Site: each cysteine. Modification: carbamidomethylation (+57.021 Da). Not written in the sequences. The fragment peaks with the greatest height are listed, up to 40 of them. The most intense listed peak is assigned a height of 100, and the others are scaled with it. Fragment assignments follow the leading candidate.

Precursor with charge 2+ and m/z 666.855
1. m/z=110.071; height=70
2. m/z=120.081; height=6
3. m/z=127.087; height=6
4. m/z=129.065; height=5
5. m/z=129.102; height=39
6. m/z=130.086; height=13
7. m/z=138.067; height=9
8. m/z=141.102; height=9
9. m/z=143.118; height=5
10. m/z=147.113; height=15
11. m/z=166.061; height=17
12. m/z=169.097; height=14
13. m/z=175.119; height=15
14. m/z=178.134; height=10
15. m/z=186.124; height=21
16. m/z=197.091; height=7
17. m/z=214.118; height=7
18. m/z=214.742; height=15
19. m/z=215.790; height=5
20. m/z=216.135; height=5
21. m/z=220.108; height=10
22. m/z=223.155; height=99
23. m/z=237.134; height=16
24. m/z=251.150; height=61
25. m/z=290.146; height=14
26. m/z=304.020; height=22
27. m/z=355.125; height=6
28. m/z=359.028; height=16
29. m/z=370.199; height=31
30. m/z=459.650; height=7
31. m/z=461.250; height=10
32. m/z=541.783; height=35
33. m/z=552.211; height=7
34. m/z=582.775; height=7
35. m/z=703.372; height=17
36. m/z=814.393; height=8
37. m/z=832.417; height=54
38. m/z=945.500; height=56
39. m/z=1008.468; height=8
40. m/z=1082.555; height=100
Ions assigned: {"y1": 175.119, "y4": 461.250, "y6": 703.372, "y7": 832.417, "y8": 945.500, "y9": 1082.555, "y9++": 541.783, "b2": 251.150, "b3-H2O": 370.199, "a2": 223.155, "immonium H": 110.071}
Peptide call: HIHIELESQAR
Probability: 0.99
Modified residues: none
Theoretical neutral mass: 1331.6946 Da
Intensity explained: 63%
Cleavages seen: 6 of 10
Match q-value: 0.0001
Precursor neutral mass: 1331.695 Da
Stretches of unproven order: H1-I2, L6-E7, S8-A10

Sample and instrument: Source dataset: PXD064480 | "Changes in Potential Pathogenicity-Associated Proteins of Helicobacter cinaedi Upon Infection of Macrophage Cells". This sample is of Helicobacter cinaedi CCUG 18818 = ATCC BAA-847 origin. The sample: strain: ATCC BAA-847. Protease for the digest: trypsin. Mass spectrometer: Q Exactive HF.